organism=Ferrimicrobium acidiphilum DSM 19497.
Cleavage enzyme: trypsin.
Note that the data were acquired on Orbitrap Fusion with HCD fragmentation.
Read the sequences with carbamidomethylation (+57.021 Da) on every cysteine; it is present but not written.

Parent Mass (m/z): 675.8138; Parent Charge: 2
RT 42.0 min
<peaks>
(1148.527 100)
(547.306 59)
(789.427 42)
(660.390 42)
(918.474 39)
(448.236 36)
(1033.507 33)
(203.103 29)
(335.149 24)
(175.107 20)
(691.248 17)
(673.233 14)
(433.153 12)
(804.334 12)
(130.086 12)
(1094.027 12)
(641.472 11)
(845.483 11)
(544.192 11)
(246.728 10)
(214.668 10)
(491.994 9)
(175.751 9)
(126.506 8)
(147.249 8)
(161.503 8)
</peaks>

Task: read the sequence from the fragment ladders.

The neutral mass of the precursor (m/z 675.8138, 2+) is 1349.613 Da.

y series, C-terminal residue first, counted from water plus a proton (19.018):
y2 335.149: +316.131 = tentatively C(+57.02) + R, order unknown
y3 448.236: +113.087 = L/I
y4 547.306: +99.070 = V
y5 660.390: +113.084 = L/I
y6 789.427: +129.037 = E
y7 918.474: +129.047 = E
y8 1033.507: +115.033 = D
y9 1148.527: +115.020 = D
From the last y ion to the whole peptide (MH+): 202.09 = tentatively A + M, or T + T, order unknown

b ladder as read from the N-terminus, with a proton (1.007) as the base:
b2 203.103: +202.096 = tentatively A + M, or T + T, order unknown
b4 433.153: +230.050 = a mass that would fit D + D
b6 691.248: +258.095 = a mass that would fit E + E
b7 804.334: +113.086 = L/I

Sequence with mass gaps: (202.096 Da)DDEELVL(316.131 Da). Any L could be I.

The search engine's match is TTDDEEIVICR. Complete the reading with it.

Gap 202.096 -> TT (202.095)
Gap 316.131 -> C(+57.02)R (316.132)
Calculated mass 1349.613 Da; observed 1349.613 Da.

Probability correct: 99%
Fragment assignments: a2 175.107, b2 203.103, y2 335.149, b4 433.153, y3 448.236, b5-H2O 544.192, y4 547.306, y5 660.390, b6-H2O 673.233, b6 691.248, y6 789.427, b7 804.334, y7 918.474, y8 1033.507, y9 1148.527